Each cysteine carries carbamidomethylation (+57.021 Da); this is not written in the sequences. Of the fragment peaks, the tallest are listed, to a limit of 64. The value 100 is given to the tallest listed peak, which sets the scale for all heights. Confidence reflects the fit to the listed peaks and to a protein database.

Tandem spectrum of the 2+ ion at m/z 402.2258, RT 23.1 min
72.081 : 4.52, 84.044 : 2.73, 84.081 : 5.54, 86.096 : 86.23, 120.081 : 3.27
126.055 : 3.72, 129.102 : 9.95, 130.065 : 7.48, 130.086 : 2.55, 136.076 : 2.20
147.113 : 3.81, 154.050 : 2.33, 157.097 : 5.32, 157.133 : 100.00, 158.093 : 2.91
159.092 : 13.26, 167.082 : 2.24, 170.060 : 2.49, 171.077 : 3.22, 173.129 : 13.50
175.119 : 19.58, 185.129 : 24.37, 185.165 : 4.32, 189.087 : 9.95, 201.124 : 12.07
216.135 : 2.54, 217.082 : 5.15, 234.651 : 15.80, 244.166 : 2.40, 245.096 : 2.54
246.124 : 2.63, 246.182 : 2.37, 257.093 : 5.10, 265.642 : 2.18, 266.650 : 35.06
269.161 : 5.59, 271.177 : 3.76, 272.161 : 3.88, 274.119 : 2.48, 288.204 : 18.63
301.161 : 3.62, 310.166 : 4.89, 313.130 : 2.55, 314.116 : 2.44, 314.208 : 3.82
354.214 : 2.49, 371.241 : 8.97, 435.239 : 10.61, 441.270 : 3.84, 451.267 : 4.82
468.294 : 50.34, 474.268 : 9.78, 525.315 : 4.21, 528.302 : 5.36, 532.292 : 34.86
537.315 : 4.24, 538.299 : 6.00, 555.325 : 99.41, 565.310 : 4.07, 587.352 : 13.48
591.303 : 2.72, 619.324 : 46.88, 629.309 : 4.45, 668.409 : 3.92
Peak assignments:
m/z 175.119: y1 +R
m/z 288.204: y2 +I
m/z 435.239: y3 +M[Oxidation]
m/z 532.292: y4 +P
m/z 266.650: y4(2+)
m/z 619.324: y5 +S
m/z 310.166: y5(2+)
m/z 185.129: b2 +AL
m/z 272.161: b3 +S
m/z 158.093: y1-NH3
m/z 271.177: y2-NH3
m/z 371.241: y3-CH4SO
m/z 468.294: y4-CH4SO
m/z 234.651: y4-CH4SO(2+)
m/z 555.325: y5-CH4SO
m/z 301.161: y5-H2O(2+)
m/z 668.409: y6-CH4SO
m/z 157.133: a2
m/z 244.166: a3
m/z 173.129: int(LS-CO)
m/z 201.124: int(LS)
m/z 245.096: int(PM[Oxidation])
m/z 86.096: imm. L/I
Putative peptide: ALSPM[Oxidation]IR
Est. probability: 0.99
Next best: none in contention
Precursor error: -0.1 ppm; Intensity explained: 76%; Cleavages seen: 5 of 6; Protein match: ATG8-interacting protein 1 (KIW84_033597, A0A9D4XWB6); Residues: 356-362; Taxon: Pisum sativum; Residues whose order the peaks leave open: A1-L2

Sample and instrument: Source organism: Lathyrus oleraceus. Conditions of this sample: material: chloroplast membrane fraction; extract: sucrose gradient membrane fraction, in-gel tryptic digest. Enzyme used for proteolysis: trypsin. The mass spectrometer used for acquisition was Orbitrap Eclipse.